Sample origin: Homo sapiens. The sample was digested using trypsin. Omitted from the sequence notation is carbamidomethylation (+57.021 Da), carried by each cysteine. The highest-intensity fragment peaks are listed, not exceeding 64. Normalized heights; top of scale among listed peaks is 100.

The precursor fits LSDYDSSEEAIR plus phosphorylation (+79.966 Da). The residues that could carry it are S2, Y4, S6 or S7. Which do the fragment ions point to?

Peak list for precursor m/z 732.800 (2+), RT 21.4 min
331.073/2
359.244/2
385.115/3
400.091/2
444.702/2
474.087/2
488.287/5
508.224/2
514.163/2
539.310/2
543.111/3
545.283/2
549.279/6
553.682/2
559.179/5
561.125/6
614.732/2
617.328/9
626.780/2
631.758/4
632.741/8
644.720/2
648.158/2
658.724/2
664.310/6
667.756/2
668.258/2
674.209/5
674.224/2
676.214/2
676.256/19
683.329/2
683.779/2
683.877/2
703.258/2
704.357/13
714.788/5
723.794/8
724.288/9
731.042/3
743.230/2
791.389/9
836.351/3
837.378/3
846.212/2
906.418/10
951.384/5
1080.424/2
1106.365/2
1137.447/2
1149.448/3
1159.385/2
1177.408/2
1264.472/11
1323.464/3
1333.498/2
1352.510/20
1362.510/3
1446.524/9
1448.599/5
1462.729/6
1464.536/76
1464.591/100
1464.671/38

site: Y4 | peptide: LSDY[Phospho]DSSEEAIR. The modification must be on Y4, not on S2, to fit y10++ at 632.741, y9+ at 1149.448 and y10+ at 1264.472. Evidence: b5+ at 674.209, y7+ at 791.389 and y8+ at 906.418. Fits Y4. Does not fit S6. A modification at Y4 accounts for y6+ at 704.357, y7+ at 791.389 and y8+ at 906.418, whereas one at S7 does not.

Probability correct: 99%
Annotation: 1464.59 (precursor+), 676.26 (y11++), 704.36 (y6+), 1264.47 (y10+), 906.42 (y8+), 791.39 (y7+), 617.33 (y5+), 724.29 (precursor-NH3++), 723.79 (precursor-H2O++), 632.74 (y10++), 561.13 (int SDY[Phospho]D), 674.21 (b5+), 488.29 (y4+), 559.18 (b4+), 1149.45 (y9+), 668.26 (y11-NH3++ isotope), 359.24 (y3+), 743.23 (b6-H2O+), 1106.37 (b9+), 667.76 (y11-NH3++), 1159.39 (b10-H2O+), 1333.50 (y11-H2O+), 1177.41 (b10+), 444.70 (y8-H2O++)